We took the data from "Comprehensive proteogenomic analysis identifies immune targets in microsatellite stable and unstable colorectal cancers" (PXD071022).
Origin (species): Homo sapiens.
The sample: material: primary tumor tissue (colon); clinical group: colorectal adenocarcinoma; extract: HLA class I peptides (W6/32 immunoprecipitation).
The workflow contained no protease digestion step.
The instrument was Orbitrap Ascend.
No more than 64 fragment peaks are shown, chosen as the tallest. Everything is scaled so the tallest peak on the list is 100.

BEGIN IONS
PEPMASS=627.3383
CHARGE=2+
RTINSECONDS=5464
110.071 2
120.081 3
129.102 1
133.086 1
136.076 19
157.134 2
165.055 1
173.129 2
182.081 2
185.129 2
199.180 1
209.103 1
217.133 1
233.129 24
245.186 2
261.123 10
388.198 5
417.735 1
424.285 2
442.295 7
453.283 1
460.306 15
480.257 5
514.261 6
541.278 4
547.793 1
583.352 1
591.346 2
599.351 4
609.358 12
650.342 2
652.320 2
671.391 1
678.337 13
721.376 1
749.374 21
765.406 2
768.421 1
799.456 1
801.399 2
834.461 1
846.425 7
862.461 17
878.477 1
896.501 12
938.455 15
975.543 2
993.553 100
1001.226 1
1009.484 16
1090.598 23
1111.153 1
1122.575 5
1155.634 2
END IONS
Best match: YPPPQFAHALL
Reliability: near certain, 99%
Modified residues: none | Elemental formula: C62H88N14O14 | Error: +1.3 ppm | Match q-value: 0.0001 | From protein: Ankyrin repeat domain-containing protein 17 (ANKRD17, O75179) | Organism: Homo sapiens | Measured neutral mass: 1252.662 Da
Fragment matches: [(110.07, "imm H"), (120.08, "imm F"), (136.08, "imm Y"), (157.13, "AL-CO internal"), (185.13, "AL internal"), (209.10, "AH internal"), (233.13, "a2"), (245.19, "y2"), (261.12, "b2"), (453.28, "y4"), (541.28, "PPQFA internal"), (652.32, "PQFAHA internal"), (671.39, "y6"), (678.34, "PPQFAH internal"), (799.46, "y7"), (801.40, "b7"), (896.50, "y8"), (938.46, "b8"), (993.55, "y9"), (1009.48, "b9"), (1090.60, "y10"), (1122.58, "b10")]